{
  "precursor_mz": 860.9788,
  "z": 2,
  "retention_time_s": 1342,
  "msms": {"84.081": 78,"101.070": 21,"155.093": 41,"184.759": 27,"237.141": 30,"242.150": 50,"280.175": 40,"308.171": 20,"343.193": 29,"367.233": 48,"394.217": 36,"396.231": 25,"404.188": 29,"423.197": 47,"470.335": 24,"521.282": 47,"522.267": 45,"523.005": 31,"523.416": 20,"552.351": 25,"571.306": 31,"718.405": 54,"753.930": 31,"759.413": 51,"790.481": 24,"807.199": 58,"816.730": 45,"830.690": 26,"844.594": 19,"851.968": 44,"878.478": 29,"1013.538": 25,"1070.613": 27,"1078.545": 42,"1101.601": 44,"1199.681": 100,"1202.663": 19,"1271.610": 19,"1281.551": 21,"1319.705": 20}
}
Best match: VN(+0.98)AHVPVNVVATIQMK
Confidence in the match: fair, 80%
Measured neutral mass: 1719.943 Da
Fragment matches: 84.081 (K-NH3 immonium); 101.070 (Q immonium); 308.171 (internal AHV); 423.197 (b4); 522.267 (b5); 718.405 (y13^2); 753.930 (y14^2); 851.968 (parent-H2O^2); 1013.538 (b10-NH3); 1101.601 (b11); 1199.681 (y11); 1202.663 (b12)

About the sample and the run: Proteins were proteolysed with trypsin. Fragmented using CID.